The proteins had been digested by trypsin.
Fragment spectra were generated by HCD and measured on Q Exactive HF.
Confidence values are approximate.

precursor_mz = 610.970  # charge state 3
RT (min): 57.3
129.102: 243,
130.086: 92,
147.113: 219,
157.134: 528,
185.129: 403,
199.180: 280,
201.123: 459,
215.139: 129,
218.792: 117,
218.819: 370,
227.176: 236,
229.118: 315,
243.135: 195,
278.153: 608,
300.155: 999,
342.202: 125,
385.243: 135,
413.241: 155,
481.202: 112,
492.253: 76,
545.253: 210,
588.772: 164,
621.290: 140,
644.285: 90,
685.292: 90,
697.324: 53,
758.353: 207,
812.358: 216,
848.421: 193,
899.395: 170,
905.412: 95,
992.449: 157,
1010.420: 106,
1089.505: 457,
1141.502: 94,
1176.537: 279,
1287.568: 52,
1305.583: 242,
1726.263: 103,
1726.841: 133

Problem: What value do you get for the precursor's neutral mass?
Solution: A neutral mass of 1829.888 Da follows from (m/z − 1.00728) × 3.

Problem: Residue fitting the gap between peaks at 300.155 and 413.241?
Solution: Taking the difference yields 113.086, in agreement with leucine or isoleucine (L/I), residue mass 113.084.

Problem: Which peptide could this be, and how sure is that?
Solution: LADLIESPSFHEVDMK
Match probability: 99%

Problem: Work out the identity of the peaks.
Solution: 147.113 [y1], 278.153 [y2], 492.253 [y4], 621.290 [y5], 758.353 [y6], 905.412 [y7], 992.449 [y8], 1089.505 [y9], 545.253 [y9^2], 1176.537 [y10], 588.772 [y10^2], 1305.583 [y11], 185.129 [b2], 300.155 [b3], 413.241 [b4], 129.102 [y1-H2O], 130.086 [y1-NH3], 1287.568 [y11-H2O], 644.285 [y11-H2O^2], 157.134 [a2], 385.243 [a4], 199.180 [int. LI-CO], 201.123 [int. DL-CO], 215.139 [int. IE-CO], 227.176 [int. LI], 229.118 [int. DL], 243.135 [int. IE], 342.202 [int. DLI], 481.202 [int. HEVD]

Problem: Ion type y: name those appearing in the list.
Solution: y1, y2, y4, y5, y6, y7, y8, y9, y10 and y11.